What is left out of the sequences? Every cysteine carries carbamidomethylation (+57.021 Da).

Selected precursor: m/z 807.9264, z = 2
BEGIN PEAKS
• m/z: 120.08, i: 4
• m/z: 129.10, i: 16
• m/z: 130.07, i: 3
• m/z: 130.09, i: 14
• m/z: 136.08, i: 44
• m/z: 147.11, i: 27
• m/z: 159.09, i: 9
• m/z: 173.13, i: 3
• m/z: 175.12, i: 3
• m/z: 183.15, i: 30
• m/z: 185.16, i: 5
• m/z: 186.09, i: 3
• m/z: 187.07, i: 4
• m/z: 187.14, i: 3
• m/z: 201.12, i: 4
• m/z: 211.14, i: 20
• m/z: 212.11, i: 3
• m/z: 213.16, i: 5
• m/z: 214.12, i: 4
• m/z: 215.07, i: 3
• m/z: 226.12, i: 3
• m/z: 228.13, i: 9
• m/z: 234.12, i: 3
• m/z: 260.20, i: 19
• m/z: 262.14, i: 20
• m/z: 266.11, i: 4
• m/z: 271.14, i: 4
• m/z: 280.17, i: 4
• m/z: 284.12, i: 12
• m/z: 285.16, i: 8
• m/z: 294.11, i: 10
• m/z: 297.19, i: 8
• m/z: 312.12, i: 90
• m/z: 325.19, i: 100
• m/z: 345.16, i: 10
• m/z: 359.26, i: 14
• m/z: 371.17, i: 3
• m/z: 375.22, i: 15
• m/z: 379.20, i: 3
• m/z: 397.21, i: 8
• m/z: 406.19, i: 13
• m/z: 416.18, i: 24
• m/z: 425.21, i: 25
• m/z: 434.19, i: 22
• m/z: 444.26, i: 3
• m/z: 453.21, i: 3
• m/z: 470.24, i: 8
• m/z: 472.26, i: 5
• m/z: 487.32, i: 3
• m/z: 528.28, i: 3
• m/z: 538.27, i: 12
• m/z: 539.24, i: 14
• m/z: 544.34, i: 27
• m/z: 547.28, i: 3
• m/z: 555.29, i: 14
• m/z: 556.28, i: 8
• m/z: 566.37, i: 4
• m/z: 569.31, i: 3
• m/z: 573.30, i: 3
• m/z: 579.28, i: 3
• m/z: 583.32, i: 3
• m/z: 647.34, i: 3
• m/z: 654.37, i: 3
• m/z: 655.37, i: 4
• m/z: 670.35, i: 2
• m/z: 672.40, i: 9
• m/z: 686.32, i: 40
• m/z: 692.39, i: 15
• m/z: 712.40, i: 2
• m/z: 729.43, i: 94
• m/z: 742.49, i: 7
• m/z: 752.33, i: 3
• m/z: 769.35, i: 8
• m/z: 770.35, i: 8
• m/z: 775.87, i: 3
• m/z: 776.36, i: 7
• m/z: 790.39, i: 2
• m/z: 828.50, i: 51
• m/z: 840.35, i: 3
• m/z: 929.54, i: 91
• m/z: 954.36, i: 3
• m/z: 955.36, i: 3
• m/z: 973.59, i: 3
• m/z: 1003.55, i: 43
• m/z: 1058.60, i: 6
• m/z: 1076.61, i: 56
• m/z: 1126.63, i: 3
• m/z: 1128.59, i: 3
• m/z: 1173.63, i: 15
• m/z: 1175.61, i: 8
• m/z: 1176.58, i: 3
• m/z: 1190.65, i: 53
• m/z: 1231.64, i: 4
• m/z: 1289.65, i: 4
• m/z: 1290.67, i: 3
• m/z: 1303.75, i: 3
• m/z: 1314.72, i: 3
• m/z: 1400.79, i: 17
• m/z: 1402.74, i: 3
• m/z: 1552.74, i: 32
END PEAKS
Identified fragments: 147.11 -> y1 +K; 260.20 -> y2 +I; 359.26 -> y3 +V; 487.32 -> y4 +Q; 544.34 -> y5 +G; 672.40 -> y6 +Q; 729.43 -> y7 +G; 828.50 -> y8 +V; 929.54 -> y9 +T; 1076.61 -> y10 +F; 1190.65 -> y11 +N; 1303.75 -> y12 +L; 1400.79 -> y13 +P; 215.07 -> b2 +[+27.9949]-GE; 312.12 -> b3 +P; 425.21 -> b4 +L; 539.24 -> b5 +N; 686.32 -> b6 +F; 129.10 -> y1-H2O; 130.09 -> y1-NH3; 655.37 -> y6-NH3; 712.40 -> y7-NH3; 1058.60 -> y10-H2O; 1173.63 -> y11-NH3; 692.39 -> y13-NH3++; 294.11 -> b3-H2O; 769.35 -> b7-H2O; 770.35 -> b7-NH3; 187.07 -> a2; 284.12 -> a3; 397.21 -> a4; 173.13 -> internal TV-CO; 183.15 -> internal PL-CO; 185.16 -> internal VI-CO; 186.09 -> internal GQ; 201.12 -> internal TV; 211.14 -> internal PL; 213.16 -> internal VI; 228.13 -> internal LN; 285.16 -> internal VGQ; 325.19 -> internal PLN; 371.17 -> internal GQGQ; 472.26 -> internal PLNF; 573.30 -> internal PLNFT; 120.08 -> imm. F
Peptide call: [+27.9949]-GEPLNFTVGQGQVIK
Certainty: probable
Modified residues: formylation on the N-terminus
Elemental formula: C72H115N19O23
Precursor mass error: -1.9 ppm
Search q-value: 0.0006
Protein: peptidylprolyl isomerase (SMACR_04446, A0A8S8ZUN0)
Position in protein: 106-120
Protein's organism: Sordaria macrospora
Observed mass: 1613.838 Da
Residues the ladder does not order: G1-E2

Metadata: The biological source of the sample is Sordaria macrospora. Sample conditions: material: mycelium; medium: biomalt maize medium (BMM), liquid; time: 3 days growth; extract: anti-TagRFP-T pulldown, in-gel tryptic digest. Peptides were generated by digestion with trypsin. MS instrument: Q Exactive HF. Multiply charged fragments may be listed at their singly charged m/z, since the data were charge-deconvoluted.